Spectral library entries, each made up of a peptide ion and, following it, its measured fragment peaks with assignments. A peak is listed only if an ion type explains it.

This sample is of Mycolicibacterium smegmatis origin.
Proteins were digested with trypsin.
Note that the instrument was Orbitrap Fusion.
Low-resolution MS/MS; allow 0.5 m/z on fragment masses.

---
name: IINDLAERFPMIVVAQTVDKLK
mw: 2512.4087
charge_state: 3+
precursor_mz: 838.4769
masses: [129.1, 147.1, 171.2, 199.2, 227.2, 260.3, 341.3, 388.4, 456.3, 463.3, 585.6, 602.4, 703.5, 707.6, 814.5, 831.6, 832.7, 873.5, 902.6, 903.7, 937.8, 1001.6, 1002.7, 1029.8, 1100.7, 1101.8, 1144.4, 1201.0, 1300.7, 1301.7]
heights: [38, 11, 8, 100, 37, 14, 10, 24, 33, 9, 26, 23, 8, 13, 13, 17, 10, 41, 59, 25, 11, 45, 20, 17, 25, 16, 64, 11, 28, 18]
annotation: ["y(1)-H2O", "y(1)", "b(3)^2", "a(2)", "b(2)", "y(2)", "b(3)", "y(3)", "b(4)", "b(8)^2", "b(10)^2", "y(5)", "y(6)", "b(12)^2", "y(7)-NH3", "y(7)", "y(7) M+1", "y(15)^2", "y(8)", "y(8) M+1", "y(16)^2", "y(9)", "y(9) M+1", "y(18)^2", "y(10)", "y(10) M+1", "y(20)^2", "y(21)^2", "b(11)", "b(11) M+1"]
Conf.: 99%

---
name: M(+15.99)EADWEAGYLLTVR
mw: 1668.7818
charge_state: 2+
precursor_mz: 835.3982
masses: [136.1, 157.1, 159.1, 175.2, 249.1, 256.2, 259.1, 277.1, 330.2, 375.4, 463.2, 488.2, 601.3, 649.2, 821.5, 822.5, 892.5, 893.6, 1021.5, 1022.6, 1207.7, 1322.6]
heights: [55, 36, 54, 61, 54, 27, 26, 52, 24, 25, 30, 36, 29, 19, 69, 30, 100, 58, 61, 28, 27, 24]
annotation: ["Y immonium", "y(1)-H2O", "W immonium", "y(1)", "a(2)", "y(2)-H2O", "b(2)-H2O", "b(2)", "b(3)-H2O", "y(3)", "b(4)", "y(4)", "y(5)", "b(5)", "y(7)", "y(7) M+1", "y(8)", "y(8) M+1", "y(9)", "y(9) M+1", "y(10)", "y(11)"]
Conf.: 99%

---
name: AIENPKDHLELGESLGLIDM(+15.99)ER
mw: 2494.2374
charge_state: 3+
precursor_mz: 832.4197
masses: [157.2, 185.2, 314.3, 453.4, 566.2, 574.4, 659.5, 679.4, 849.5, 850.5, 905.5, 962.5, 1025.7, 1235.7]
heights: [100, 71, 20, 28, 24, 19, 19, 20, 42, 18, 17, 13, 50, 12]
annotation: ["a(2) or y(1)-H2O", "b(2)", "b(3)", "b(8)^2", "y(4)", "b(10)^2", "b(12)^2", "y(5)", "y(7)", "y(7) M+1", "b(8)", "y(8)", "y(18)-H2O^2", "y(11)"]
Conf.: 99%

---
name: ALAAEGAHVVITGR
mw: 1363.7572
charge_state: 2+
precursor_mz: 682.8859
masses: [157.1, 167.1, 175.1, 185.2, 215.1, 256.1, 299.2, 327.2, 333.3, 391.3, 446.3, 495.3, 513.3, 520.0, 545.4, 555.4, 590.9, 644.4, 674.2, 781.5, 782.5, 820.3, 852.5, 853.6, 909.5, 910.5, 919.5, 920.4, 1038.6, 1039.6, 1109.7, 1110.7, 1180.7, 1181.6]
heights: [92, 7, 39, 83, 14, 76, 22, 13, 31, 26, 39, 15, 16, 32, 84, 36, 67, 47, 38, 67, 23, 12, 27, 12, 100, 28, 17, 10, 79, 26, 42, 9, 34, 14]
annotation: ["a(2) or y(1)-H2O", "b(2)-H2O", "y(1)", "b(2)", "y(2)-NH3", "b(3)", "a(4)", "b(4)", "y(3)", "y(7)^2", "y(4)", "b(6)-H2O", "b(6)", "y(10)^2", "y(5)", "y(11)^2", "y(12)^2", "y(6)", "precursor-H2O^2", "y(7)", "y(7) M+1", "b(9)", "y(8)", "y(8) M+1", "y(9)", "y(9) M+1", "b(10)", "b(10) M+1", "y(10)", "y(10) M+1", "y(11)", "y(11) M+1", "y(12)", "y(12) M+1"]
Conf.: 99%

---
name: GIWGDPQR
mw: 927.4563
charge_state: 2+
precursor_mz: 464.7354
masses: [143.1, 158.0, 159.1, 171.1, 175.1, 286.1, 383.2, 400.2, 401.1, 515.2, 516.3, 572.3, 573.3, 758.4, 759.4]
heights: [48, 3, 55, 7, 18, 2, 9, 100, 15, 5, 2, 29, 3, 26, 8]
annotation: ["a(2)", "y(1)-NH3", "W immonium", "b(2)", "y(1)", "y(2)-NH3", "y(3)-NH3", "y(3)", "y(3) M+1", "y(4)", "y(4) M+1", "y(5)", "y(5) M+1", "y(6)", "y(6) M+1"]
Conf.: 99%